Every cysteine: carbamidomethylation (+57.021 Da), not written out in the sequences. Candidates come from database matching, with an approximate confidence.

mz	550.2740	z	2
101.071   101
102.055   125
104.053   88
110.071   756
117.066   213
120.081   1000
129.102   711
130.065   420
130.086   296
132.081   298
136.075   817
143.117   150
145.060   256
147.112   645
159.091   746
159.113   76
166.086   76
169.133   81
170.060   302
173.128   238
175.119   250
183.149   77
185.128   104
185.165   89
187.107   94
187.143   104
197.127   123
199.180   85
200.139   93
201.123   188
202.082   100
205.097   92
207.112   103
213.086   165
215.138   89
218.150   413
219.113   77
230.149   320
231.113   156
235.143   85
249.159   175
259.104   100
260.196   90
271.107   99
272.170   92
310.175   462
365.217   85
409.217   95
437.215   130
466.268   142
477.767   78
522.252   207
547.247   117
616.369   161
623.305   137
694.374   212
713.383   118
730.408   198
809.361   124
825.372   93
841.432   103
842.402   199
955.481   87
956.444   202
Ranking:
* SGGGFDITFAK (99%)
Modified residues: none
Mass error: -1.0 ppm
Bond coverage: 8 of 10
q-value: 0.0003
Precursor neutral mass: 1098.533 Da
Cleavage: one end was not made by the enzyme
Order taken from the database: S1-G2, D6-I7
Peaks accounted for: 117.066: a_2, 120.081: Imm-F, 129.102: y_1-H2O, 130.086: y_1-NH3, 145.060: b_2, 147.112: y_1, 200.139: y_2-H2O, 201.123: y_2-NH3, 202.082: b_3, 218.150: y_2, 259.104: b_4, 365.217: y_3, 466.268: y_4, 694.374: y_6, 955.481: y_9

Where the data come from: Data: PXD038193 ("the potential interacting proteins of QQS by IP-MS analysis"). The analysed material came from Arabidopsis thaliana. Recorded for this sample: material: anthers; time: flower stage 12-15; genotype: wild type; extract: anti-FLAG immunoprecipitation. The protease used was trypsin. For these measurements the instrument was LTQ and fragmentation was done by HCD.